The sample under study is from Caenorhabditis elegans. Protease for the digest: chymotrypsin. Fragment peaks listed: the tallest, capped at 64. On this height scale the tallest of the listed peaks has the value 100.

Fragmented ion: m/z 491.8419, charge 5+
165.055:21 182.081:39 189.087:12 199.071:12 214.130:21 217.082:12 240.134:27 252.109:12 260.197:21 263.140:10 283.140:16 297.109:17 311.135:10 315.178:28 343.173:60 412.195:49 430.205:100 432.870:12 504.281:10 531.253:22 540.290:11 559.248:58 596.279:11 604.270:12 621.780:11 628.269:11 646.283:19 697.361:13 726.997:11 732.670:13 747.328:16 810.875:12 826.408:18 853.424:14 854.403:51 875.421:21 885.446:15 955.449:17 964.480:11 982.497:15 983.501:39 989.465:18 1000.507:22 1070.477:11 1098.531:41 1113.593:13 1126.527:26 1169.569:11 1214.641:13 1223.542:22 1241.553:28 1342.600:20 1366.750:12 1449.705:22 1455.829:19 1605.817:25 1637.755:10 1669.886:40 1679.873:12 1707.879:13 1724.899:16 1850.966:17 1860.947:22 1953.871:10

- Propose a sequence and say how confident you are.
  RGESESTKNHDTPNDRELEKL (confidence 99%)

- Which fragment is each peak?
  189.087: int. ST
199.071: int. ES-H2O
214.130: b2
217.082: int. ES
252.109: int. NH
260.197: y2
315.178: a3
343.173: b3
412.195: b4-H2O
430.205: b4
531.253: a5
559.248: b5
628.269: b6-H2O
646.283: b6
732.670: b19(3+)
747.328: b7
875.421: b8
989.465: b9
1098.531: a10
1113.593: y9
1126.527: b10
1214.641: y10
1223.542: b11-H2O
1241.553: b11
1342.600: b12
1449.705: y12-NH3
1953.871: b17

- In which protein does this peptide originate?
  Association with the SNF1 complex (ASC) domain-containing protein (aakb-2, Q9NAH7), residues 168 to 188.

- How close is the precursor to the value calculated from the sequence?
  The theoretical m/z is 491.8420, which gives an error of -0.2 ppm.

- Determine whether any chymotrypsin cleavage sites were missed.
  1 left uncut: after L18.